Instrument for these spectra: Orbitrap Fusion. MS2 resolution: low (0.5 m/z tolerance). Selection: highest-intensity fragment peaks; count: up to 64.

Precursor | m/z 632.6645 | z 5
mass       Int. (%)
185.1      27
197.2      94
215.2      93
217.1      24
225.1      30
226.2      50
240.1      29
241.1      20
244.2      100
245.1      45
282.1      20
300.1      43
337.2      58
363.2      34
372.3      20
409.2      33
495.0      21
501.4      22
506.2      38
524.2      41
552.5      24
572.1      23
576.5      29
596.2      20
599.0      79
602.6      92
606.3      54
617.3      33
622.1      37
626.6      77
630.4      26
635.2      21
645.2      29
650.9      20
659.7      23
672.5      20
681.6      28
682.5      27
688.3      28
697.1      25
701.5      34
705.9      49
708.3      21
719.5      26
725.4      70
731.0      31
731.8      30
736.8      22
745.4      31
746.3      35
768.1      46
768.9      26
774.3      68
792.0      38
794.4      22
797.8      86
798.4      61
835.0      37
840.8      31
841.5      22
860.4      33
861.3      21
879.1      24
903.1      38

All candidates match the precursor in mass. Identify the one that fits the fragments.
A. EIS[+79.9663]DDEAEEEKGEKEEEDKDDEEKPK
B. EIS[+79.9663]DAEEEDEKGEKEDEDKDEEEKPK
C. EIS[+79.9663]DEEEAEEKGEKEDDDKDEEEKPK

Best fit: A
b and y ions with a match: 20 for A, 16 for B and 7 for C.

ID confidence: very high, 99%
Identified fragments: 215.2 (a2), 226.2 (y2-H2O), 244.2 (y2), 372.3 (y3), 495.0 (y8²⁺), 501.4 (y4), 552.5 (y9²⁺), 602.6 (y15³⁺), 630.4 (y5), 645.2 (y16³⁺), 681.6 (y11²⁺), 688.3 (y17³⁺), 745.4 (y6), 774.3 (y19³⁺), 797.8 (y20³⁺), 840.8 (y21³⁺), 860.4 (y7), 861.3 (y7 iso1), 903.1 (y15²⁺)